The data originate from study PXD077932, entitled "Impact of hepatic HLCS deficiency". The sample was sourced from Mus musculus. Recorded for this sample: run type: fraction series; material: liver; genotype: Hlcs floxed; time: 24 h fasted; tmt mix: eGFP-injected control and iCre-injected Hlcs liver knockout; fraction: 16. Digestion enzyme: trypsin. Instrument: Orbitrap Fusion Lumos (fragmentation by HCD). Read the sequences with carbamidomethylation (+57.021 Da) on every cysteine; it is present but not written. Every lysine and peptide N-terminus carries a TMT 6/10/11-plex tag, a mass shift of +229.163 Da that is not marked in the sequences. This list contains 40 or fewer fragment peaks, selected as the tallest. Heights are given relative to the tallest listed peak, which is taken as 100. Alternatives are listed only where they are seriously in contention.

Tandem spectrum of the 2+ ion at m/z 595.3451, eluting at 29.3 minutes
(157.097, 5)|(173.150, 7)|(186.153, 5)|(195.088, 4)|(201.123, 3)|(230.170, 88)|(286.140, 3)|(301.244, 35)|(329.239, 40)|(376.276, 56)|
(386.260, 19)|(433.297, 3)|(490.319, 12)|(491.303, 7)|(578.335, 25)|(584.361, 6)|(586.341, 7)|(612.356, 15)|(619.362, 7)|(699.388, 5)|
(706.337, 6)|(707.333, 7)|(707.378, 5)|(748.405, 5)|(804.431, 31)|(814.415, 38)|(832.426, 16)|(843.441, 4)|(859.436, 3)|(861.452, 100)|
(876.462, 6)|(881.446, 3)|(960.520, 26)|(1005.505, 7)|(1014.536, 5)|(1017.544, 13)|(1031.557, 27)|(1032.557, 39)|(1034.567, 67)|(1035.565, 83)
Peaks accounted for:
230.170  tag ion
301.244  a1
329.239  b1
376.276  y1
386.260  b2
491.303  y2
578.335  y3
584.361  a4
586.341  precursor-H2O++
612.356  b4
699.388  b5
707.378  y4
804.431  y5
814.415  b6
843.441  y6-H2O
861.452  y6
Hits:
1) VGPESDK (99%)
PTMs: only the fixed ones; Calculated mass: 1188.6756 Da; Precursor error: +0.0 ppm; Share of listed intensity explained: 57%; Cleavages seen: 6 of 6; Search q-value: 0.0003; Source protein: Fibrinogen gamma chain (Fgg, Q8VCM7); Protein's organism: Mus musculus; Measured neutral mass: 1188.676 Da; Stretches of unproven order: none